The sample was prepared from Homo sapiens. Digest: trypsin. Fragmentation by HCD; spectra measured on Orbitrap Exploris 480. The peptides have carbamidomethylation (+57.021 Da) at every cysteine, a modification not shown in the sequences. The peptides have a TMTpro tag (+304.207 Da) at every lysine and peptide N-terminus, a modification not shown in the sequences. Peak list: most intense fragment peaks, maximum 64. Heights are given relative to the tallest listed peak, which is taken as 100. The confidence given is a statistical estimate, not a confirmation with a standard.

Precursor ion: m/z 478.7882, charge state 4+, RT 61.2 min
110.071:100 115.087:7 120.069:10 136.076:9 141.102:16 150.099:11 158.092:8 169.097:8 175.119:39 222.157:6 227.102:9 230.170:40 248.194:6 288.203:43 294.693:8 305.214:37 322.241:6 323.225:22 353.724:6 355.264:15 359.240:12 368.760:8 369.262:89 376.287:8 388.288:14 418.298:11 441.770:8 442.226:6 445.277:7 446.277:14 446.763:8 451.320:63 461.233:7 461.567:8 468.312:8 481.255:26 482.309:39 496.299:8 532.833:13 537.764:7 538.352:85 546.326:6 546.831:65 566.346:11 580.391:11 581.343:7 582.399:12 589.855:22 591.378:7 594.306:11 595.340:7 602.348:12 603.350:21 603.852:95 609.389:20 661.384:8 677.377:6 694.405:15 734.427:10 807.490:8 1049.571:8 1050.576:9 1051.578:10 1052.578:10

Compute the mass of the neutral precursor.
Using (m/z − 1.00728) × 4, the mass is 1911.124 Da.

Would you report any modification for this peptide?
None to report.

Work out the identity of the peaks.
y1	451.320
y2	538.352
y3	609.389
y4++	353.724
b1++	369.262
b3++	482.309
b4++	546.831
b5++	603.852
y3-H2O	591.378
b5-NH3++	595.340
intact tag	305.214

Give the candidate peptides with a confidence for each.
KPEENPASK (99%)

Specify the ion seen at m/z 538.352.
At m/z 538.352: y2, corresponding to the last 2 residues (SK), charge 1+.